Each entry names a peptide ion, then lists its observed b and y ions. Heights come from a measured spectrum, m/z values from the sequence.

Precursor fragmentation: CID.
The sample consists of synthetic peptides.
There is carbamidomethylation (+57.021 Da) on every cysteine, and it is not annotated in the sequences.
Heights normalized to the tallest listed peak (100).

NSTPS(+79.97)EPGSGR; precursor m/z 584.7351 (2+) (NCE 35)
175.119 [3%] = y1
202.082 [13%] = b2
232.140 [2%] = y2
303.130 [8%] = b3
376.194 [3%] = y4
385.147 [1%] = y7++
433.674 [19%] = y8++
473.247 [21%] = y5
484.198 [13%] = y9++
527.714 [5%] = y10++
567.181 [100%] = b5
602.289 [2%] = y6
696.224 [6%] = b6
769.288 [8%] = y7
866.340 [47%] = y8
967.388 [7%] = y9
994.351 [6%] = b10

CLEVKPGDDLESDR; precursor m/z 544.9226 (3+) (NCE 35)
175.119 [4%] = y1
274.122 [20%] = b2
310.156 [2%] = y5++
315.668 [1%] = b5++
367.669 [1%] = y6++
377.178 [13%] = y3
403.165 [19%] = b3
450.218 [2%] = b8++
502.233 [24%] = b4
506.221 [23%] = y4
507.732 [7%] = b9++
564.274 [4%] = b10++
566.267 [30%] = y10++
615.802 [52%] = y11++
619.305 [9%] = y5
628.795 [2%] = b11++
630.328 [2%] = b5
672.311 [35%] = b12++
680.323 [100%] = y12++
729.824 [3%] = b13++
734.332 [5%] = y6
736.865 [14%] = y13++
1003.433 [20%] = y9
1014.456 [2%] = b9

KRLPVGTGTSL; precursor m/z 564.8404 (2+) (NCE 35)
398.287 [8%] = b3
455.777 [23%] = b9++
499.293 [100%] = b10++
535.272 [8%] = y6
594.409 [31%] = b5
651.430 [8%] = b6
731.393 [8%] = y8
809.499 [8%] = b8

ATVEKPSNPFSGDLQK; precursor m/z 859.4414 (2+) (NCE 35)
388.255 [6%] = y3
401.203 [9%] = b4
503.282 [2%] = y4
529.298 [3%] = b5
560.304 [4%] = y5
595.296 [1%] = y11++
626.351 [1%] = b6
647.336 [6%] = y6
659.344 [18%] = y12++
713.383 [3%] = b7
723.865 [7%] = y13++
773.399 [9%] = y14++
786.389 [2%] = b15++
794.404 [1%] = y7
823.923 [1%] = y15++
827.426 [11%] = b8
891.457 [21%] = y8
1005.500 [4%] = y9
1071.547 [3%] = b10
1092.532 [3%] = y10
1158.579 [2%] = b11
1189.585 [100%] = y11
1317.680 [6%] = y12
1330.627 [9%] = b13
1443.711 [3%] = b14
1446.722 [2%] = y13
1571.770 [2%] = b15

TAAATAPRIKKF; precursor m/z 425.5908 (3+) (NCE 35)
173.092 [10%] = b2
244.129 [1%] = b3
315.166 [1%] = b4
394.761 [2%] = y6++
416.214 [9%] = b5
480.803 [13%] = y8++
516.322 [33%] = y9++
551.840 [100%] = y10++
555.343 [1%] = b11++
584.304 [2%] = b7
587.359 [4%] = y11++

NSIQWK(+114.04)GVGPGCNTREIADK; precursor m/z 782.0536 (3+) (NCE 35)
262.140 [2%] = y2
315.166 [13%] = b3
333.177 [3%] = y3
443.225 [5%] = b4
446.261 [3%] = y4
464.735 [1%] = b7++
473.751 [1%] = y8++
553.767 [3%] = y9++
575.304 [1%] = y5
582.277 [3%] = y10++
619.817 [1%] = b11++
629.304 [5%] = b5
630.804 [28%] = y11++
659.314 [95%] = y12++
699.833 [2%] = b12++
708.849 [12%] = y13++
731.405 [2%] = y6
737.359 [100%] = y14++
756.854 [3%] = b13++
807.378 [1%] = b14++
832.452 [2%] = y7
858.428 [34%] = y15++
871.442 [9%] = b6
885.429 [2%] = b15++
928.464 [2%] = b7
946.495 [2%] = y8
949.950 [4%] = b16++
951.468 [49%] = y16++
1006.492 [48%] = b17++
1015.497 [83%] = y17++
1027.532 [11%] = b8
1042.010 [3%] = b18++
1072.039 [33%] = y18++
1084.553 [3%] = b9
1099.524 [12%] = b19++
1106.526 [1%] = y9
1115.555 [4%] = y19++
1260.600 [1%] = y11
1317.622 [1%] = y12

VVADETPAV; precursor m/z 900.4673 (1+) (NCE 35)
286.176 [13%] = y3
385.208 [6%] = b4
387.224 [11%] = y4
514.251 [3%] = b5
516.266 [17%] = y5
615.298 [100%] = b6
631.293 [3%] = y6
702.330 [11%] = y7
712.351 [5%] = b7
783.388 [30%] = b8

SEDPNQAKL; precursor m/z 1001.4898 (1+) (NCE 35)
459.293 [2%] = y4
573.336 [2%] = y5
670.388 [100%] = y6
671.263 [12%] = b6
742.300 [28%] = b7
785.415 [13%] = y7
870.395 [5%] = b8

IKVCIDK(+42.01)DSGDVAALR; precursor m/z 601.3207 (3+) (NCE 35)
175.119 [2%] = y1
242.186 [9%] = b2
265.176 [2%] = y5++
288.203 [7%] = y2
341.255 [2%] = b3
351.201 [1%] = y7++
359.240 [28%] = y3
394.717 [4%] = y8++
430.277 [100%] = y4
450.255 [5%] = b7++
452.230 [3%] = y9++
501.285 [12%] = b4
507.768 [22%] = b8++
529.346 [33%] = y5
537.283 [14%] = y10++
551.284 [21%] = b9++
579.795 [9%] = b10++
594.796 [10%] = y11++
614.369 [18%] = b5
637.308 [42%] = b11++
644.373 [23%] = y6
651.338 [6%] = y12++
686.842 [38%] = b12++
701.394 [40%] = y7
722.361 [18%] = b13++
729.396 [8%] = b6
731.354 [5%] = y13++
757.880 [9%] = b14++
780.888 [26%] = y14++
788.426 [25%] = y8
814.422 [6%] = b15++
844.935 [2%] = y15++
899.502 [6%] = b7
903.453 [17%] = y9
1014.529 [9%] = b8
1073.559 [1%] = y10
1158.582 [1%] = b10
1273.609 [3%] = b11

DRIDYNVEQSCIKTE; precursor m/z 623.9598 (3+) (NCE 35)
249.108 [18%] = y2
250.627 [2%] = b4++
369.179 [2%] = y6++
377.203 [18%] = y3
389.180 [2%] = b6++
433.208 [3%] = y7++
438.714 [13%] = b7++
490.287 [8%] = y4
497.729 [4%] = y8++
500.246 [2%] = b4
503.235 [13%] = b8++
547.263 [2%] = y9++
567.265 [12%] = b9++
604.285 [2%] = y10++
610.781 [13%] = b10++
650.318 [6%] = y5
663.310 [3%] = b5
685.816 [2%] = y11++
690.796 [10%] = b11++
737.350 [8%] = y6
747.338 [38%] = b12++
777.353 [13%] = b6
811.386 [100%] = b13++
861.909 [49%] = b14++
865.408 [8%] = y7
876.421 [15%] = b7
877.923 [5%] = y14++
994.451 [4%] = y8
1005.464 [6%] = b8
1133.522 [2%] = b9
1493.669 [5%] = b12